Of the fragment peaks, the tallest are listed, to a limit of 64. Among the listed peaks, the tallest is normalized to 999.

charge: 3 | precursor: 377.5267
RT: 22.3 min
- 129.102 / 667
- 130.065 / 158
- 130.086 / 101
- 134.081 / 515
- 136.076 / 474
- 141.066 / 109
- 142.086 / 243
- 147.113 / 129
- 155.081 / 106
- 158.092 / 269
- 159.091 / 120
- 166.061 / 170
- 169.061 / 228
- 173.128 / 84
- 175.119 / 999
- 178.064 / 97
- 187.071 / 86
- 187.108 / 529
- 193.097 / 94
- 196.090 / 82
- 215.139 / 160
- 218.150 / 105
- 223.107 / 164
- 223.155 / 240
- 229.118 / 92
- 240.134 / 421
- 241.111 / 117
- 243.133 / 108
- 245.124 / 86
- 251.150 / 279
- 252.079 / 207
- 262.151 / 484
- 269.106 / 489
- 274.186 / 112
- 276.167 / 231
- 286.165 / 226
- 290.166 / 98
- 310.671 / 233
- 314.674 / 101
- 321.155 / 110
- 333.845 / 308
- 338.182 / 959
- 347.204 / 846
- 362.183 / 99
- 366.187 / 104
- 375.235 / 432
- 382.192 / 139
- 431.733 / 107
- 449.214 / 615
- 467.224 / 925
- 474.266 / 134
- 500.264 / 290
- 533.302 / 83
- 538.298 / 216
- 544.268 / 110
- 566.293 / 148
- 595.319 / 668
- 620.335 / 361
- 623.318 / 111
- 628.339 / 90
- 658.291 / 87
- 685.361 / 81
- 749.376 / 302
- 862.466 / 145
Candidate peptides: {"MHLESK(cm)ATR": "favoured"}
Measured neutral mass: 1129.558 Da
Peak labels: 158.09 (y1-NH3) | 175.12 (y1) | 241.11 (a2) | 269.11 (b2) | 276.17 (y2) | 310.67 (y5++) | 333.85 (y8+++) | 347.20 (y3) | 366.19 (y6-H2O++) | 382.19 (b3) | 431.73 (y7++) | 467.22 (internal HLES) | 500.26 (y8++) | 533.30 (y4) | 620.34 (y5) | 749.38 (y6) | 862.47 (y7)

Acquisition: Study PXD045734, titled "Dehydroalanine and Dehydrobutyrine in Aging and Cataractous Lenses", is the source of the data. The sample material stems from Homo sapiens. The sample: material: lens fiber cells; extract: urea-insoluble fraction; lens region: cortex. Proteins were subjected to digestion with trypsin. Instrument: Q Exactive, HCD.